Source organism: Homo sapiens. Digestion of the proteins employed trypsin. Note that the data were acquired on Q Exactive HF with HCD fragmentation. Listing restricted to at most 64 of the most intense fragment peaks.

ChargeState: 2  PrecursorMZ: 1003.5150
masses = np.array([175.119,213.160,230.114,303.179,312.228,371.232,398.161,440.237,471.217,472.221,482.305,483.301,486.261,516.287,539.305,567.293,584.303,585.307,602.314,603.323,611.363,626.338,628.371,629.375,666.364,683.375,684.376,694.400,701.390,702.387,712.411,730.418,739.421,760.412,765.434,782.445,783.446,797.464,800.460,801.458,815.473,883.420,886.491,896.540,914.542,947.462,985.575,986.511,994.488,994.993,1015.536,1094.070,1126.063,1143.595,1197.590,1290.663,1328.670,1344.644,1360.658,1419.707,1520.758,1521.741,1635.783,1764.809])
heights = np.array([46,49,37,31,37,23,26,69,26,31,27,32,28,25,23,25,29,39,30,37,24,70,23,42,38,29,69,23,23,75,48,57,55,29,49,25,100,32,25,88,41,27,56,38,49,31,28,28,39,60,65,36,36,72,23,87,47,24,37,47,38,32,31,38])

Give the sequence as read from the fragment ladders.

At charge 2+, a precursor m/z of 1003.5150 gives a neutral mass of 2005.015 Da.

y-ion series, C-terminus onward, starting at 19.018 (water plus a proton):
y1 175.119: +156.101 = R
y2 303.179: +128.060 = Q
y3 440.237: +137.058 = H
y4 539.305: +99.068 = V
y5 626.338: +87.033 = S
y6 739.421: +113.083 = L/I
y7 886.491: +147.070 = F
y8 1015.536: +129.045 = E
y9 1143.595: +128.059 = Q
y10 1290.663: +147.068 = F
y11 1419.707: +129.044 = E
y12 1520.758: +101.051 = T
y13 1635.783: +115.025 = D
y14 1764.809: +129.026 = E
Step from the last y ion to MH+: 241.21 = an unread stretch

b ladder, starting at 1.007 for a proton, read from the N-terminus:
b? 371.232: +370.225 = an unread stretch
b? 486.261: +115.029 = D

What the steps support is [gap 241.21]EDTEFQEFLSVHQR; they leave the rest open. L is written for L/I.

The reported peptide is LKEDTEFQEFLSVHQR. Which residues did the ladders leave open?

Gap 241.21 -> LK (241.179)
The peptide's calculated mass is 2004.991 Da.

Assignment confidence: 0.90
Fragment matches: 175.119: y_1 | 303.179: y_2 | 440.237: y_3 | 539.305: y_4 | 626.338: y_5 | 739.421: y_6 | 886.491: y_7 | 1015.536: y_8 | 1143.595: y_9 | 1290.663: y_10 | 1419.707: y_11 | 1520.758: y_12 | 1635.783: y_13 | 1764.809: y_14 | 371.232: b_3 | 486.261: b_4 | 994.993: precursor-NH3++